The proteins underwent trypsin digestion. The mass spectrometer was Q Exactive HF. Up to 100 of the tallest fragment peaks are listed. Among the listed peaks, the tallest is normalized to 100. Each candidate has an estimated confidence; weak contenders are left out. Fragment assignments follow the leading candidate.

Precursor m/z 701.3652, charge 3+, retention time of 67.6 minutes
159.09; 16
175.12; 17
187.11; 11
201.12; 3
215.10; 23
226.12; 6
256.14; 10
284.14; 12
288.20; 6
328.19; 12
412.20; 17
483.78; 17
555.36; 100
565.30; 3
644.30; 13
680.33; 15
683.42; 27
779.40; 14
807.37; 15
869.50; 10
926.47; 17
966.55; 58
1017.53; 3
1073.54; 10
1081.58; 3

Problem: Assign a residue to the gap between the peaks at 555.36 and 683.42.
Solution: The observed gap, 128.06, agrees with the residue mass of glutamine (Q), 128.06.

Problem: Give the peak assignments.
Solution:
y1 +R	175.12
y2 +L	288.20
y5 +PAV	555.36
y6 +Q	683.42
y7 +W	869.50
y8 +P	966.55
y8^2	483.78
y9 +D	1081.58
b6	644.30
b7 +Y	807.37
internal PQ	226.12
internal PW-CO	256.14
internal PW	284.14
internal PWQ	412.20
W immonium	159.09

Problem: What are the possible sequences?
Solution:
1) M[+15.9949]SPQLAYLTDPWQPAVLR: 99%

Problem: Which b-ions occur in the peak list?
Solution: b6 and b7.

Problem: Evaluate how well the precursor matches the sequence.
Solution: The theoretical m/z is 701.3628, which gives an error of +3.4 ppm.

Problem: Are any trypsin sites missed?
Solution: None.

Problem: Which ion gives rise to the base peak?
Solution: The ion observed at m/z 555.36 is y5. It represents the last 5 residues (PAVLR), charge 1+.